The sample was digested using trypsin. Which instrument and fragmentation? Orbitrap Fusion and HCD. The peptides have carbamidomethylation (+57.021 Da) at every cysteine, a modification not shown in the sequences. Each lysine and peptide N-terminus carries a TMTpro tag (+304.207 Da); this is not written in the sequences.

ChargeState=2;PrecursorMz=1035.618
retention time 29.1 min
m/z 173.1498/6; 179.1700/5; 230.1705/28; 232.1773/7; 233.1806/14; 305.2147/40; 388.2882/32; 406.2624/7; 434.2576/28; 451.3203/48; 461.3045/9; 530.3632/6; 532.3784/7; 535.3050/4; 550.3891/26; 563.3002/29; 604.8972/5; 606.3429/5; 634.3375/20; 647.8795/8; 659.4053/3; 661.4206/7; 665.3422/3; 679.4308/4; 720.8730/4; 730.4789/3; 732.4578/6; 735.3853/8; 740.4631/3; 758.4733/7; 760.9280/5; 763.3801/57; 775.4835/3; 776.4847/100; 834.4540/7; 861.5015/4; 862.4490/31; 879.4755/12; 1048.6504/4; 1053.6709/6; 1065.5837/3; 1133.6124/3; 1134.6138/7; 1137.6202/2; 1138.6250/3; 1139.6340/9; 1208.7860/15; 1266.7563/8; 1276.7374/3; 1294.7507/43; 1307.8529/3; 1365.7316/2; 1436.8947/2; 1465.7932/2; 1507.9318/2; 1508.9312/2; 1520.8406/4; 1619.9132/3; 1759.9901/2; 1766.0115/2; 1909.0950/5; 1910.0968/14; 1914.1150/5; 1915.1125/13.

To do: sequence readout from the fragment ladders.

The neutral mass is 2069.221 Da for the 2+ precursor at m/z 1035.618.

From a start of water plus a proton (19.018), the y ions read from the C-terminal end:
y1 451.3203: +432.3025 = K(+304.21)
y2 550.3891: +99.0688 = V
y3 679.4308: +129.0417 = E
y4 776.4847: +97.0539 = P
y5 1208.7860: +432.3013 = K(+304.21)
y6 1307.8529: +99.0669 = V
y7 1436.8947: +129.0418 = E
y8 1507.9318: +71.0371 = A
Intact peptide (MH+) less the final y ion: 562.30 = possibly E + E, after taking off the terminal +304.21

b series, reading in from the N-terminus, initial value a proton (1.007):
b1 434.2576: +433.2503 = E with the terminal +304.21
b2 563.3002: +129.0426 = E
b3 634.3375: +71.0373 = A
b4 763.3801: +129.0426 = E
b5 862.4490: +99.0689 = V
b6 1294.7507: +432.3017 = K(+304.21)
b8 1520.8406: +226.0899 = a gap, perhaps E + P
b9 1619.9132: +99.0726 = V
From the last b ion to the whole peptide (MH+ - H2O): 432.30 = K(+304.21)

The peptide that matches is EEAEVKPEVK, with a calculated mass of 2069.219 Da.

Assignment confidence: 99%
Peak assignments: y(1)+ 451.32; y(2)+ 550.39; y(3)+ 679.43; y(4)+ 776.48; y(5)+ 1208.79; y(5)++ 604.90; y(6)+ 1307.85; y(7)+ 1436.89; y(8)+ 1507.93; b(1)+ 434.26; b(2)+ 563.30; b(3)+ 634.34; b(4)+ 763.38; b(5)+ 862.45; b(6)+ 1294.75; b(6)++ 647.88; b(8)+ 1520.84; b(8)++ 760.93; b(9)+ 1619.91; y(2)-H2O+ 532.38; y(3)-H2O+ 661.42; y(4)-H2O+ 758.47; b(6)-H2O+ 1276.74; a(1)+ 406.26; a(2)+ 535.31; a(3)+ 606.34; a(4)+ 735.39; a(5)+ 834.45; a(6)+ 1266.76; internal KP 530.36; internal KPE 659.41; internal AEVK 732.46; whole tag 305.21; y(8)+ isotope 1508.93